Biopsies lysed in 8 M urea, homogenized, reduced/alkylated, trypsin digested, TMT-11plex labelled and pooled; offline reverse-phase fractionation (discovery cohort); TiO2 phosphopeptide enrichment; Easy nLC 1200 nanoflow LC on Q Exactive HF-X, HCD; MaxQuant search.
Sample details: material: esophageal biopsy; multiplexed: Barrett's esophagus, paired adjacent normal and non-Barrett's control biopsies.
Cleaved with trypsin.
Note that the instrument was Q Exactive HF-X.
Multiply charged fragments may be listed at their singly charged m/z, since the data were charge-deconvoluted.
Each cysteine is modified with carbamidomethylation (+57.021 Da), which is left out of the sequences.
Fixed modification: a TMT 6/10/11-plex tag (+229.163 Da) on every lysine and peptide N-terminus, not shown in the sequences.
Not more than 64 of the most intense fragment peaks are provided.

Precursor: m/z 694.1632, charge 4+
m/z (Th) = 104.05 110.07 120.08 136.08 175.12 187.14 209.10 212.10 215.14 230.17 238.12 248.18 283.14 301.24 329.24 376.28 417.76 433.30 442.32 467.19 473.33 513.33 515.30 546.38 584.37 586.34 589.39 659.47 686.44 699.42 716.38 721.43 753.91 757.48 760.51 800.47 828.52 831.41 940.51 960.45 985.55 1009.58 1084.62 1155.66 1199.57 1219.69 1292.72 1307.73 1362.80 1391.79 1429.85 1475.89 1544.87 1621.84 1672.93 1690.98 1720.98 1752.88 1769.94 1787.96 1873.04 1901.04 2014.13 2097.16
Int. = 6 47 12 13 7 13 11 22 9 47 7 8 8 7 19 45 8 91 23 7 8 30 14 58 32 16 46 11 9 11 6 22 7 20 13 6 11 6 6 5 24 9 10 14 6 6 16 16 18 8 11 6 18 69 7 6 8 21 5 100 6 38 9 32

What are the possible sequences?
VIFPAAEDKDQDLITIIGK (0.99)

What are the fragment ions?
376.28 y1 +K | 433.30 y2 +G | 546.38 y3 +I | 659.47 y4 +I | 760.51 y5 +T | 329.24 b1 +V | 442.32 b2 +I | 589.39 b3 +F | 686.44 b4 +P | 757.48 b5 +A | 828.52 b6 +A | 1429.85 b9 +EDK | 1544.87 b10 +D | 1672.93 b11 +Q | 1787.96 b12 +D | 1901.04 b13 +L | 2014.13 b14 +I | 1084.62 y16-17^2+ | 1769.94 b12-18 | 2097.16 b15-18 | 301.24 a1 | 1873.04 a13 | 187.14 internal IT-28 | 215.14 internal IT | 716.38 internal DKDQ | 120.08 imm. F | 230.17 tag ion

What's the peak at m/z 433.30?
m/z 433.30 = y2; the last 2 residues (GK), charge 1+.

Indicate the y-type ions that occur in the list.
y1, y2, y3, y4 and y5.

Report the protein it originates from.
Vigilin (HDLBP, Q00341), residues 761 to 779.